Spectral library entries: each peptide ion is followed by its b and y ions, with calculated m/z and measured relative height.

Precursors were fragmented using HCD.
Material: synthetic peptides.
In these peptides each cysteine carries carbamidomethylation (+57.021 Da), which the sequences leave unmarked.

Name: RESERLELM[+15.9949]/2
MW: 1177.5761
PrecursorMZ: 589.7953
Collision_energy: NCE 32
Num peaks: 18
166.053 41 y1
279.137 17 y2
286.151 7 b2
329.667 23 b5²⁺
373.183 3 b3
386.209 7 b6²⁺
450.730 100 b7²⁺
502.226 15 b4
507.272 52 b8²⁺
511.745 1 y8²⁺
521.264 2 y4
658.327 2 b5
677.365 4 y5
806.408 1 y6
893.440 6 y7
900.453 1 b7
1013.537 3 b8
1022.482 5 y8

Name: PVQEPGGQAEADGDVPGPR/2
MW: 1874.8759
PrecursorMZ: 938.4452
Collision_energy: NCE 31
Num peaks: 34
175.119 2 y1
197.128 26 b2
272.172 2 y2
325.187 83 b3
329.193 4 y3
426.246 59 y4
454.230 69 b4
525.314 69 y5
551.282 4 b5
608.304 2 b6
640.341 2 y6
665.325 3 b7
697.363 41 y7
711.834 51 y15²⁺
776.355 3 y16²⁺
793.384 5 b8
812.390 10 y8
840.385 3 y17²⁺
864.421 3 b9
883.427 19 y9
993.464 2 b10
1012.469 17 y10
1064.501 1 b11
1083.506 23 y11
1179.528 2 b12
1211.565 5 y12
1268.587 7 y13
1325.608 11 y14
1351.576 2 b14
1422.661 100 y15
1450.645 2 b15
1551.703 12 y16
1679.762 2 y17
1778.830 1 y18

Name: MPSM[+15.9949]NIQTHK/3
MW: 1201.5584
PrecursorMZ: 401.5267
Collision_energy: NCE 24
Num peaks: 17
147.113 3 y1
229.101 1 b2
284.172 3 y2
313.685 1 y5²⁺
316.133 1 b3
385.219 6 y3
444.224 3 y7²⁺
487.740 12 y8²⁺
513.278 11 y4
528.734 1 b9²⁺
536.266 100 y9²⁺
577.211 7 b5
626.362 2 y5
690.295 1 b6
740.405 4 y6
887.440 2 y7
974.472 3 y8

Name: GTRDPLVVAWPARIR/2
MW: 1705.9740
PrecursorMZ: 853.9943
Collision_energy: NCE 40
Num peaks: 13
159.076 10 b2
175.119 95 y1
288.203 10 y2
315.178 31 b3
430.204 100 b4
612.394 10 y5
639.396 46 y11²⁺
710.396 16 b13²⁺
739.410 9 b7
909.515 19 b9
968.579 13 y8
1095.595 16 b10
1277.784 41 y11

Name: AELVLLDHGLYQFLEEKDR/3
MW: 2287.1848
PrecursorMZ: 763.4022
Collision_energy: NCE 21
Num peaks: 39
175.119 18 y1
201.087 33 b2
290.146 4 y2
314.171 52 b3
338.667 3 y5²⁺
395.209 4 y6²⁺
413.239 36 b4
418.241 7 y3
468.743 7 y7²⁺
526.324 20 b5
532.772 5 y8²⁺
547.283 9 y4
612.835 2 b11²⁺
614.304 12 y9²⁺
639.408 10 b6
670.846 3 y10²⁺
676.326 23 y5
676.864 12 b12²⁺
699.357 17 y11²⁺
750.398 16 b13²⁺
754.435 9 b7
767.886 33 y12²⁺
789.410 16 y6
806.940 4 b14²⁺
825.400 50 y13²⁺
871.462 2 b15²⁺
881.942 73 y14²⁺
891.493 4 b8
935.983 3 b16²⁺
936.479 16 y7
938.484 100 y15²⁺
948.515 2 b9
988.018 38 y16²⁺
1044.560 31 y17²⁺
1057.544 18 b18²⁺
1061.599 9 b10
1064.537 3 y8
1224.662 4 b11
1352.721 5 b12

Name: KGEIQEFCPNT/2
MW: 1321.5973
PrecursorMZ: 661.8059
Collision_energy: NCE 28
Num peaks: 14
120.066 16 y1
186.124 3 b2
234.108 5 y2
315.166 4 b3
331.161 65 y3
416.714 5 b7²⁺
428.250 10 b4
491.192 11 y4
496.729 3 b8²⁺
556.309 8 b5
685.352 18 b6
832.420 34 b7
992.451 100 b8
1203.546 3 b10

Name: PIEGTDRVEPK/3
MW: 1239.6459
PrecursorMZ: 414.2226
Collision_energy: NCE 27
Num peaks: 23
147.113 12 y1
211.144 23 b2
244.166 82 y2
314.692 4 y5²⁺
340.187 4 b3
372.206 1 y6²⁺
373.208 1 y3
385.196 5 b7²⁺
422.730 2 y7²⁺
434.730 5 b8²⁺
451.241 22 y8²⁺
472.277 2 y4
498.256 2 b5
499.251 40 b9²⁺
515.762 100 y9²⁺
547.777 1 b10²⁺
572.304 73 y10²⁺
628.378 3 y5
743.405 1 y6
844.452 1 y7
901.474 14 y8
997.495 2 b9
1030.516 3 y9

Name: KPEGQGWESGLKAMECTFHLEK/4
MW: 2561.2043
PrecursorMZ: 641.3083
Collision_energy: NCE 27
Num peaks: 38
147.113 21 y1
226.155 14 b2
263.653 4 y4²⁺
276.155 5 y2
337.187 7 y5²⁺
355.198 5 b3
389.239 13 y3
392.193 18 b7²⁺
456.714 14 b8²⁺
465.225 4 y11³⁺
467.726 10 y7²⁺
500.230 5 b9²⁺
521.927 5 y13³⁺
526.298 18 y4
540.278 8 b5
550.937 32 y14³⁺
597.299 42 b6
633.286 11 y10²⁺
673.367 23 y5
684.849 7 b13²⁺
697.334 21 y11²⁺
725.331 9 b19³⁺
750.369 9 b14²⁺
774.414 21 y6
782.387 29 y13²⁺
783.378 51 b7
806.040 34 b21³⁺
812.044 41 y21³⁺
814.891 17 b15²⁺
825.903 100 y14²⁺
890.424 58 y15²⁺
894.906 6 b16²⁺
912.421 27 b8
934.445 12 y7
983.464 5 y16²⁺
1056.474 5 b10
1063.488 5 y8
1563.766 4 y13

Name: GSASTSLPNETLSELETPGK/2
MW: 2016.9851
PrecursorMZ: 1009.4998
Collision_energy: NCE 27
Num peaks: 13
301.187 26 y3
402.235 12 y4
604.294 4 b7
644.361 4 y6
707.857 7 y13²⁺
764.399 6 y14²⁺
860.436 10 y8
973.520 4 y9
1074.568 7 y10
1317.653 3 y12
1414.706 100 y13
1527.790 7 y14
1614.822 5 y15